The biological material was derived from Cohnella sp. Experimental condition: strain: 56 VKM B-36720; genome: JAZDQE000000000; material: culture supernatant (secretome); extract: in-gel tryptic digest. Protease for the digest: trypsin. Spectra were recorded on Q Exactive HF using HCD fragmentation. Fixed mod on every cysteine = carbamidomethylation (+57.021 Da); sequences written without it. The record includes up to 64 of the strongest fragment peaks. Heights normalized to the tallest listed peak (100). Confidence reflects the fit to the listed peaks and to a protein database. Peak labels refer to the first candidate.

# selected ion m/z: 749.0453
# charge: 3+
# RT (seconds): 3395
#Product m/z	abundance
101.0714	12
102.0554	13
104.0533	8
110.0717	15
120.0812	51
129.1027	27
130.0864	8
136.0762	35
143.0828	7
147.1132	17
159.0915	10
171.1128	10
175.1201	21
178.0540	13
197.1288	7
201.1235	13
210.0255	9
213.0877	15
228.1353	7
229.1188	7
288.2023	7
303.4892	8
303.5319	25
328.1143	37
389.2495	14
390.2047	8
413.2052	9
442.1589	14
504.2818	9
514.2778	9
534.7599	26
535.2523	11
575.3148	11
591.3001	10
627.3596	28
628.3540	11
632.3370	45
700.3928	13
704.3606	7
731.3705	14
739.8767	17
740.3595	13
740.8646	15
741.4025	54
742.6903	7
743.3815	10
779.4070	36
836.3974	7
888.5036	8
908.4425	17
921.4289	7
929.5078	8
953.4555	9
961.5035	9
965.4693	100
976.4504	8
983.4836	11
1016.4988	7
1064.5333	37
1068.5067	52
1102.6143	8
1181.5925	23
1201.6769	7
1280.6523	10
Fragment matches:
* 175.12 = y1+ +R
* 288.20 = y2+ +L
* 389.25 = y3+ +T
* 504.28 = y4+ +D
* 575.31 = y5+ +A
* 632.34 = y6+ +G
* 779.41 = y7+ +F
* 390.20 = y7++
* 908.44 = y8+ +E
* 965.47 = y9+ +G
* 1064.53 = y10+ +V
* 514.28 = b5+
* 627.36 = b6+ +I
* 741.40 = b7+ +N
* 1068.51 = b10+ +PDD
* 534.76 = b10++
* 1181.59 = b11+ +I
* 591.30 = b11++
* 1280.65 = b12+ +V
* 743.38 = p-NH3+++
* 201.12 = int. DI-CO
* 213.09 = int. PD
* 228.14 = int. IN
* 229.12 = int. DI
* 328.11 = int. PDD
* 442.16 = int. NPDD
* 102.06 = Imm-E
* 120.08 = Imm-F
Candidate: SRGNVINPDDIVGEFGADTLR - 0.99
PTMs: none
Molecular formula: C95H153N29O34
Calculated monoisotopic mass: 2244.1135 Da
Mass error: +0.3 ppm
Matched intensity: 62%
Measured neutral mass: 2244.114 Da